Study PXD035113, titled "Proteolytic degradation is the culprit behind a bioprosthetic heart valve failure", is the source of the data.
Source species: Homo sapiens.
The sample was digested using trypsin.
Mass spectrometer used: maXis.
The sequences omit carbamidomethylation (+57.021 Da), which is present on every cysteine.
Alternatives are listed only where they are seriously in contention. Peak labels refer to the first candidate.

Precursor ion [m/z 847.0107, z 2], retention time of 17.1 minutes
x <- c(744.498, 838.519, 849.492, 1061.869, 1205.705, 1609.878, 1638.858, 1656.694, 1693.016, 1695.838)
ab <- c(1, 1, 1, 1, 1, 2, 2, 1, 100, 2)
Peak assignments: 1693.016 -> p
Candidate peptides: {"YLIVVRPAPPPSQKK": 0.60}
Measured neutral mass: 1692.007 Da